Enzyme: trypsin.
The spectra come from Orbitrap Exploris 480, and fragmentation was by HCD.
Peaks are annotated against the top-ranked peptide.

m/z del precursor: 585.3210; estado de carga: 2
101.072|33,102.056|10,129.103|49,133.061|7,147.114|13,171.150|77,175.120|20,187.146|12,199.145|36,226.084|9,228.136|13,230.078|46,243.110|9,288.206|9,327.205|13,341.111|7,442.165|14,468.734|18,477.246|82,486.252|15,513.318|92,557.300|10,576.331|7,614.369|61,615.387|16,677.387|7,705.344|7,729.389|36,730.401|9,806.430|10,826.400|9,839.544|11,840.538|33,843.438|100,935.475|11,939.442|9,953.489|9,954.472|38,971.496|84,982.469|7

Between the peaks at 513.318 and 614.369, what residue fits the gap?
The distance between the peaks is 101.051, which fits the residue mass of threonine (T), 101.048.

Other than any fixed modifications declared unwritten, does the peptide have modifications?
Modifications to report: none.

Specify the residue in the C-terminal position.
R = arginine.

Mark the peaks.
101.072 → immonium Q
171.150 → a2
175.120 → y1
199.145 → b2
228.136 → internal VQ
230.078 → internal ND
243.110 → internal QN
288.206 → y2
327.205 → b3
477.246 → y8-H2O^2+
486.252 → y8^2+
513.318 → y4
614.369 → y5
729.389 → y6
843.438 → y7
953.489 → y8-H2O
954.472 → y8-NH3
971.496 → y8

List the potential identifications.
VVQNDTPQIR (0.99)

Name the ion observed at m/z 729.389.
The peak at m/z 729.389 comes from y6, that is, the last 6 residues (DTPQIR), charge 1+.